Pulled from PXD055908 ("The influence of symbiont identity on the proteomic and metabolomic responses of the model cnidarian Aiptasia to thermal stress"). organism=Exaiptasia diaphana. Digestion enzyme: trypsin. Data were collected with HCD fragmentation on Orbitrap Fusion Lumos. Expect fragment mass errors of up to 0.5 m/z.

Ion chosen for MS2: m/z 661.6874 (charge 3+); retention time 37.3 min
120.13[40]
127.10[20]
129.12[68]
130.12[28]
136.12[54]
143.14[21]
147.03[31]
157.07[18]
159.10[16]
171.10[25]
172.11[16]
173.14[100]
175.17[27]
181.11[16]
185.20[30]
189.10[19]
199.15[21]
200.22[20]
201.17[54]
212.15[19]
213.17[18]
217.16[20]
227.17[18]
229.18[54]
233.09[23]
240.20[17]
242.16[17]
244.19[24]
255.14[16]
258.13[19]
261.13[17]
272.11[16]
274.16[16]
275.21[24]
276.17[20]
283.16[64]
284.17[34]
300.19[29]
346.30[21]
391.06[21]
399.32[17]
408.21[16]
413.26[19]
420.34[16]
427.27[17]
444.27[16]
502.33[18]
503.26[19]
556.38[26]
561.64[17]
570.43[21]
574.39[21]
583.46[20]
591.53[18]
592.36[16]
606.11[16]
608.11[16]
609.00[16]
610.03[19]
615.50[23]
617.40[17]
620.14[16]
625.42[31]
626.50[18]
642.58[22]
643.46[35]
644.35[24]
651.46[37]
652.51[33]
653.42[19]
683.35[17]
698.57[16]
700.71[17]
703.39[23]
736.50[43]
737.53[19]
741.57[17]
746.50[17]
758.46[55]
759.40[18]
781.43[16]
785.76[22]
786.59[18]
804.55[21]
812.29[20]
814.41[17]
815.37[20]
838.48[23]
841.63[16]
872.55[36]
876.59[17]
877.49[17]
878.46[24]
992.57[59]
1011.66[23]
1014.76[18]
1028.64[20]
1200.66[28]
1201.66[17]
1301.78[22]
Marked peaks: y_1 +K at 147.03; y_2 +K at 275.21; y_5 +PAL at 556.38; y_6 +S at 643.46; y_7 +D at 758.46; y_8 +N at 872.55; y_10 +GV at 1028.64; y_12 +GD at 1200.66; y_13 +T at 1301.78; y_13^2 at 651.46; y_15^2 +AV at 736.50; b_2 +[Carbamidomethyl]-NG at 229.18; b_3 +A at 300.19; b_4 +I at 413.26; y_1-H2O at 129.12; y_6-H2O at 625.42; b_2-NH3 at 212.15; b_3-NH3 at 283.16; a_2 at 201.17; y_7 iso1 at 759.40; y_12 iso1 at 1201.66
Likeliest peptide: [Carbamidomethyl]-NGAIVAVTGDGVNDSPALKK (prob. 0.85)
Mods: carbamidomethylation on the N-terminus; Calculated monoisotopic mass: 1982.0433 Da; Explained intensity: 30%; Cleavages seen: 13 of 19; Neutral mass: 1982.040 Da; Order not fixed by the main ion series: N1-G2, A6-V7, G9-D10, G11-V12, P16-L18